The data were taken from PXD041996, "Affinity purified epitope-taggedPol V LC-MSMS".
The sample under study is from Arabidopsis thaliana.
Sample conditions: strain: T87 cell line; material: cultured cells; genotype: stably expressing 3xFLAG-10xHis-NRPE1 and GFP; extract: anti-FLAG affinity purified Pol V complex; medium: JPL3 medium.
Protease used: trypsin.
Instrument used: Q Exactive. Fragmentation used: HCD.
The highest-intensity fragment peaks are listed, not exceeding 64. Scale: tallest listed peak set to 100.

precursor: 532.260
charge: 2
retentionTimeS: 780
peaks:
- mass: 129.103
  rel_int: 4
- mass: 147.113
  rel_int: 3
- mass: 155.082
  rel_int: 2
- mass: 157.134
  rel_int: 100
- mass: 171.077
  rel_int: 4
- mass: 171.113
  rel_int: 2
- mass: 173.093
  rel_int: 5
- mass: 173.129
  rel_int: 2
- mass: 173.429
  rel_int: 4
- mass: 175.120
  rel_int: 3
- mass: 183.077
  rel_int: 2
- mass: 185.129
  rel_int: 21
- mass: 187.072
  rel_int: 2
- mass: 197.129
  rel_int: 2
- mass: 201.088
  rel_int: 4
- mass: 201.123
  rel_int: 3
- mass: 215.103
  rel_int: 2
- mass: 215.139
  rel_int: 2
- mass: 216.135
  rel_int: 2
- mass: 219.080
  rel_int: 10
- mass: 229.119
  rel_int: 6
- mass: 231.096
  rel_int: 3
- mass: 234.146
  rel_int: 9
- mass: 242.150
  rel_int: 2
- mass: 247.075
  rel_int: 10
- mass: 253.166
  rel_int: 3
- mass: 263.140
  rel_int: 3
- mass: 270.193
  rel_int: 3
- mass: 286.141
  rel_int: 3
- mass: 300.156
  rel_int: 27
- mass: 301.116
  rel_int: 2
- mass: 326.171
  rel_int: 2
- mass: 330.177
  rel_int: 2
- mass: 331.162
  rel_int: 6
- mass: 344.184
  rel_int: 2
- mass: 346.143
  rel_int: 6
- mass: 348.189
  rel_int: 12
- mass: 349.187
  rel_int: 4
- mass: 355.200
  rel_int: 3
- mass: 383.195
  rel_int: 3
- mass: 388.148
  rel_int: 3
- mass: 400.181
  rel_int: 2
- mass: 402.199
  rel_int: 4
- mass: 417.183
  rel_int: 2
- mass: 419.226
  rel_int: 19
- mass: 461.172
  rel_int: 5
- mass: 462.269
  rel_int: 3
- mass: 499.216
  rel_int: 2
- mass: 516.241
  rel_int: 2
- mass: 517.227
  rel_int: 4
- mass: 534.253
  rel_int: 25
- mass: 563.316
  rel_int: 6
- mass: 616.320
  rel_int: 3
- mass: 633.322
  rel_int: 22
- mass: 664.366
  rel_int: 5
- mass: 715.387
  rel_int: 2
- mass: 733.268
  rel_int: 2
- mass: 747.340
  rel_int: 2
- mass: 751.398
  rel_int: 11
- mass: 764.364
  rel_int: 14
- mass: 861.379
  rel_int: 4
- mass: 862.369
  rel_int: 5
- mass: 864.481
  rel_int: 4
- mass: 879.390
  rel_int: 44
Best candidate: AIDMVDANSK (0.99)
Mods: none
Calculated mass: 1062.5016 Da
Bonds covered: 8 of 9
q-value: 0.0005
Cleavage: one end was not made by the enzyme
Fragment ions:
ion	m/z
a2	157.13
y8	879.39
b3	300.16
y5	534.25
y6	633.32
b2	185.13
y4	419.23
y7	764.36
y3	348.19
internal DM-CO	219.08
internal DM	247.08
y2	234.15
y3-NH3	331.16
internal ID	229.12
internal DMV	346.14
internal DMVD	461.17
y8-NH3	862.37
y1-H2O	129.10
y5-NH3	517.23
y4-NH3	402.20
y8-H2O	861.38
y1	147.11
internal ID-CO	201.12
internal DANS	388.15
internal VDA	286.14
internal DAN	301.12
y2-H2O	216.14
y5-H2O	516.24
y3-H2O	330.18
internal MVDA	417.18
internal VDAN	400.18
internal VD	215.10
internal DA	187.07
y7-NH3	747.34